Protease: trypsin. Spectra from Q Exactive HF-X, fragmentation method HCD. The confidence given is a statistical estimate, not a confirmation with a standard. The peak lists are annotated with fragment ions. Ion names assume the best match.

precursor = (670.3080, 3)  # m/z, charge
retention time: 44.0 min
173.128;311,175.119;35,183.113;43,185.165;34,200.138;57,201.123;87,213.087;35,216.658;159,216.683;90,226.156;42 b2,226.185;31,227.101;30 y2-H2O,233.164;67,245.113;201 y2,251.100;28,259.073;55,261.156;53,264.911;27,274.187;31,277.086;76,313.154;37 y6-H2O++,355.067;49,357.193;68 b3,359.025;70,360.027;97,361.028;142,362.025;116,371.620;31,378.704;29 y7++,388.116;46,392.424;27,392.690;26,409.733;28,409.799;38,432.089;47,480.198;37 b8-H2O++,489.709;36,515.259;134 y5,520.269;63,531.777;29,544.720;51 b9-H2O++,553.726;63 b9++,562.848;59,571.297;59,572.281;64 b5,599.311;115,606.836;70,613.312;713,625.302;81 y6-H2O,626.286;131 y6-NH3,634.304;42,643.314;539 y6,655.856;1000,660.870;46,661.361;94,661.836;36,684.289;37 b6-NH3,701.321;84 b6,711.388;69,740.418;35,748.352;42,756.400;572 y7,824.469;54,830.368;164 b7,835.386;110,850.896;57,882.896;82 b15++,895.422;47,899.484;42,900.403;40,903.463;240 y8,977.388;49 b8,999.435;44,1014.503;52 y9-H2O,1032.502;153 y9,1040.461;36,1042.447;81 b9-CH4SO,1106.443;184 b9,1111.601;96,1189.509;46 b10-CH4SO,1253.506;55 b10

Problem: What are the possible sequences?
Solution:
1) KPMSQEEM[Oxidation]EFIQRGGPE (confidence 99%)

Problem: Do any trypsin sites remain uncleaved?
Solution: Cleavage did not occur after R13; the total is 1.

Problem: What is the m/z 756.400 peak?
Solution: Peak at m/z 756.400, assigned y7: the last 7 residues (IQRGGPE), charge 1+.

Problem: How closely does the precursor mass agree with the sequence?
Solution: The theoretical m/z is 670.3083, which gives an error of -0.4 ppm.

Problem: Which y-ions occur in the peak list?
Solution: y2, y5, y6, y7, y8 and y9.